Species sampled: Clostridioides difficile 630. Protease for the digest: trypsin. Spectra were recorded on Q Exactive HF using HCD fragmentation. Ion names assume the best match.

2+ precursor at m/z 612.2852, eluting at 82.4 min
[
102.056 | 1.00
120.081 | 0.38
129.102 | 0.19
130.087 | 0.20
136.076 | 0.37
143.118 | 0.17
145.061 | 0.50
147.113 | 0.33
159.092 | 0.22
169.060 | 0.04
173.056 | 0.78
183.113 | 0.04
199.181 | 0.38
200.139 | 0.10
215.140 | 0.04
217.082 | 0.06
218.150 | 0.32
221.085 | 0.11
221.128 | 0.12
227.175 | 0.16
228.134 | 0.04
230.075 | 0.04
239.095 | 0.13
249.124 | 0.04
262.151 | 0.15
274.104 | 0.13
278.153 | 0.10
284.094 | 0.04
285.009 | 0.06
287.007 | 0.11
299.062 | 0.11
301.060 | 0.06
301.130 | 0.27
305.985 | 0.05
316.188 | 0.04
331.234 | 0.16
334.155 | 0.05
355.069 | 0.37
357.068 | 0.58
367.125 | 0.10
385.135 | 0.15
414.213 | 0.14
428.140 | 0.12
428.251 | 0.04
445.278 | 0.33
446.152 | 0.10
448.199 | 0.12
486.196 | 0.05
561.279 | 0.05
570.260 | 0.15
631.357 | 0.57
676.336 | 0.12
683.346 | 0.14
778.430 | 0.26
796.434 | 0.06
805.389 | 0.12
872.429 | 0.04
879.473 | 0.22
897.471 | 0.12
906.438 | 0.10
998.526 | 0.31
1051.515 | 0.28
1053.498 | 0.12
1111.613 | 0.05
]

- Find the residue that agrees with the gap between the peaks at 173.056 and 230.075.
  The two peaks differ by 57.019; this matches glycine (G), residue mass 57.021.

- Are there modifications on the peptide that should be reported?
  Yes, the peptide carries carbamylation on the N-terminus.

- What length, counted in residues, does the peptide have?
  10 residues.

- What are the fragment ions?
  147.113 [y1 +K] | 218.150 [y2 +A] | 331.234 [y3 +I] | 445.278 [y4 +N] | 631.357 [y5 +W] | 778.430 [y6 +F] | 879.473 [y7 +T] | 1051.515 [y9 +GD] | 173.056 [b1 +(carb)-E] | 230.075 [b2 +G] | 446.152 [b4 +DT] | 129.102 [y1-H2O] | 130.087 [y1-NH3] | 200.139 [y2-H2O] | 428.251 [y4-NH3] | 428.140 [b4-H2O] | 145.061 [a1] | 217.082 [internal DT] | 221.128 [internal TF-CO] | 228.134 [internal NI] | 249.124 [internal TF] | 274.104 [internal GDT] | 301.130 [internal WN] | 334.155 [internal FW] | 414.213 [internal WNI] | 448.199 [internal FWN] | 561.279 [internal FWNI] | 102.056 [Imm-E] | 120.081 [Imm-F] | 159.092 [Imm-W]

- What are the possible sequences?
  * (carb)-EGDTFWNIAK, probability 0.90

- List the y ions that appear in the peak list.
  y1, y2, y3, y4, y5, y6, y7 and y9.